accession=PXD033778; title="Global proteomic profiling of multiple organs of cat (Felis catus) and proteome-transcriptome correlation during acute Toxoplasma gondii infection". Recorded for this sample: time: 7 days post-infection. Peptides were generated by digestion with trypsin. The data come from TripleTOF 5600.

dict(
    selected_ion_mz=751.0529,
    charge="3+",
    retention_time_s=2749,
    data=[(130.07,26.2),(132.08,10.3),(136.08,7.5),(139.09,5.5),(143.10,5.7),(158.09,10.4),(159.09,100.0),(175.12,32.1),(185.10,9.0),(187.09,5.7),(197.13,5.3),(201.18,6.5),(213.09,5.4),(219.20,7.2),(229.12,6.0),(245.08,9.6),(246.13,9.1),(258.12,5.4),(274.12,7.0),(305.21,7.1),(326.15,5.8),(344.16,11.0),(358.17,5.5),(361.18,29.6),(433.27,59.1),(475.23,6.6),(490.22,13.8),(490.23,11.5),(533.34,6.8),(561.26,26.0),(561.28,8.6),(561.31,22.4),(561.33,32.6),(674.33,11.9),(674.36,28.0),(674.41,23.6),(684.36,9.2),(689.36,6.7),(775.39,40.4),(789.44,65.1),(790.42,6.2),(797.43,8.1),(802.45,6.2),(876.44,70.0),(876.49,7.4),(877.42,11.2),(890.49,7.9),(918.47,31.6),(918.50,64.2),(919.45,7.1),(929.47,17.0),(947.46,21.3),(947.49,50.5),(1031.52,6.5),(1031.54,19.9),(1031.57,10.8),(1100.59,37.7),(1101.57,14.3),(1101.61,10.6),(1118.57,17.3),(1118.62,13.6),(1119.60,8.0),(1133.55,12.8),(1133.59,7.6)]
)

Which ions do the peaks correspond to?
y1-NH3 158.09
W immonium 159.09
y1 175.12
DE internal 245.08
SW-CO internal 246.13
WA internal 258.12
SW internal 274.12
cleaved tag 305.21
y3-NH3 344.16
y3 361.18
b1 433.27
y4 490.23
a2 533.34
y5 561.26
b2 561.33
y6 674.36
b3 674.41
y7 775.39
b4 789.44
y8 876.44
a5 890.49
b5 918.50
y9-H2O 929.47
y9 947.49
b6 1031.57
b7-H2O 1100.59
b7-NH3 1101.57
b7 1118.62
y10 1133.55

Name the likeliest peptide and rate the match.
- [iTRAQ8plex]-QQLDELSWATTLAEGER - 99%

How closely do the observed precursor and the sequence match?
Since the calculated m/z is 751.0551, the error works out to -2.9 ppm.

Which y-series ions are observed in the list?
y1, y3, y4, y5, y6, y7, y8, y9 and y10.

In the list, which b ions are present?
b1, b2, b3, b4, b5, b6 and b7.